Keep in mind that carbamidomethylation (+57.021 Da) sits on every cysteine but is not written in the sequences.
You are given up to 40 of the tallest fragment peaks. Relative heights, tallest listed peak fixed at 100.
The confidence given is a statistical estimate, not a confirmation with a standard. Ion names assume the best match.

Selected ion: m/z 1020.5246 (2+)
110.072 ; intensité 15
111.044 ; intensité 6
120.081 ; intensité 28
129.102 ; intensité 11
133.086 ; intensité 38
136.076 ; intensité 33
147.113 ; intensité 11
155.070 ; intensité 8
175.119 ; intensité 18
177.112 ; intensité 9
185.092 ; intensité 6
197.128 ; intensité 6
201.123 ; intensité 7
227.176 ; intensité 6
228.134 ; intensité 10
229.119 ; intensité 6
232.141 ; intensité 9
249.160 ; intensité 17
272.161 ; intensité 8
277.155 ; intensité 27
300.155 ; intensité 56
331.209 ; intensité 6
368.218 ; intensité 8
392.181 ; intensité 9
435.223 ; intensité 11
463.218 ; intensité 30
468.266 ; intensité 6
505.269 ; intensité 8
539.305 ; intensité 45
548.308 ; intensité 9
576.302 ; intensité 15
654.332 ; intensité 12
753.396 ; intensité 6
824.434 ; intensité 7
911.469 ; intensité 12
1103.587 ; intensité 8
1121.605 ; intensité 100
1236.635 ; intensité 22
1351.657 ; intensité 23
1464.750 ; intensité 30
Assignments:
* 175.119 = y(1)
* 232.141 = y(2)
* 331.209 = y(3)
* 468.266 = y(4)
* 539.305 = y(5)
* 654.332 = y(6)
* 753.396 = y(7)
* 824.434 = y(8)
* 911.469 = y(9)
* 1121.605 = y(11)
* 1236.635 = y(12)
* 1351.657 = y(13)
* 1464.750 = y(14)
* 300.155 = b(3)
* 463.218 = b(4)
* 576.302 = b(5)
* 1103.587 = y(11)-H2O
* 272.161 = a(3)
* 435.223 = a(4)
* 548.308 = a(5)
* 201.123 = int(LS)
* 227.176 = int(LL)
* 229.119 = int(DI)
* 249.160 = int(IY-CO)
* 277.155 = int(IY)
* 392.181 = int(DIY)
* 505.269 = int(DIYL)
* 110.072 = imm H
* 136.076 = imm Y
Proposed peptide: ADIYLLDDPLSAVDAHVGR
Confidence: 99%
PTMs: none
Elemental formula: C90H142N24O30
Error: +1.1 ppm
Share of listed intensity explained: 80%
Cleavages seen: 15 of 18
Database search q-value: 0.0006
Precursor neutral mass: 2039.035 Da
Order taken from the database: A1-I3, P9-L10

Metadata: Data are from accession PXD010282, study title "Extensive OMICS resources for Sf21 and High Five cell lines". The study's record names Spodoptera frugiperda and Trichoplusia ni. Sample conditions: strain: Sf21; material: cells; extract: tryptic peptides, high pH reversed-phase prefractionated; method: MaxQuant Andromeda peak list, HCD FTMS. Digestion protease: trypsin. Fragment m/z values are singly charged equivalents where a charge could be assigned, and as recorded otherwise.